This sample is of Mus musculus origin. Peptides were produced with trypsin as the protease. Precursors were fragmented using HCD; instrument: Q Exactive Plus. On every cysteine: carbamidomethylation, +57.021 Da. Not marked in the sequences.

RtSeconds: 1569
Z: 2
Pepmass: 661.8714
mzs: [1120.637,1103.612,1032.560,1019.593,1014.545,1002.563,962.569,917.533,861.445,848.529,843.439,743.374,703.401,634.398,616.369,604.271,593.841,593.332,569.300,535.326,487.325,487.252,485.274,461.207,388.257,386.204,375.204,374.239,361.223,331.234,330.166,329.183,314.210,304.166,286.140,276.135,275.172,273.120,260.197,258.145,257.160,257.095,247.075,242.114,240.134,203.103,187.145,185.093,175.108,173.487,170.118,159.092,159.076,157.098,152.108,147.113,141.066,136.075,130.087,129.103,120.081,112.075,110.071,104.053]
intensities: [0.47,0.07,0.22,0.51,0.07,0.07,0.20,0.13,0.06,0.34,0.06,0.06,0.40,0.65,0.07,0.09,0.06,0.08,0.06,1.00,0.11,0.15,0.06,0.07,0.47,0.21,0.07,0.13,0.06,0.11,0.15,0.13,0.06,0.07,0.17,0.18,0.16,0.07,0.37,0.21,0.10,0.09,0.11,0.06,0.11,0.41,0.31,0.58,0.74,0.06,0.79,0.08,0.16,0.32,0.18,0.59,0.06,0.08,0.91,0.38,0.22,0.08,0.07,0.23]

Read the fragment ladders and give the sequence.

The precursor m/z of 661.8714 at charge 2+ translates to a neutral mass of 1321.728 Da.

y-ion ladder, read starting at the C-terminus, from H2O plus a proton (19.018):
y1 147.113: +128.095 = K
y2 260.197: +113.084 = L/I
y3 331.234: +71.037 = A
y4 388.257: +57.023 = G
y5 535.326: +147.069 = F
y6 634.398: +99.072 = V
y(n) 848.529: +214.131 = a gap that may be L/I + T (this step gives no order)
y(n) 962.569: +114.040 = N
y(n) 1019.593: +57.024 = G
y(n) 1120.637: +101.044 = T
Beyond the last y ion, up to the whole peptide (MH+): 202.10 = perhaps T + T

Together the steps give {202.10}TGN{214.131}VFGALK, with each open stretch written as its mass. Leu and Ile weigh the same, so both are written L.

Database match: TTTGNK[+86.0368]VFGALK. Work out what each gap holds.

The gap of 202.10 is TT, calculated 202.095.
The gap of 214.131 is K[+86.0368], calculated 214.132.
Whole peptide: calculated 1321.724 Da, measured 1321.728.

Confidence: 0.90
Peak annotations: 120.08 imm F | 129.10 y1-H2O | 130.09 y1-NH3 | 141.07 int. TG-H2O | 147.11 y1 | 159.08 int. TG | 175.11 a2 | 185.09 b2-H2O | 203.10 b2 | 260.20 y2 | 273.12 int. TGN | 276.14 int. FGA | 286.14 b3-H2O | 304.17 int. VFG | 314.21 y3-NH3 | 329.18 int. NK[+86.0368] | 331.23 y3 | 375.20 int. VFGA | 386.20 int. GNK[+86.0368] | 388.26 y4 | 485.27 int. GNK[+86.0368]V | 487.25 int. TGNK[+86.0368] | 535.33 y5 | 634.40 y6 | 848.53 y7 | 962.57 y8 | 1002.56 y9-NH3 | 1019.59 y9 | 1103.61 y10-NH3 | 1120.64 y10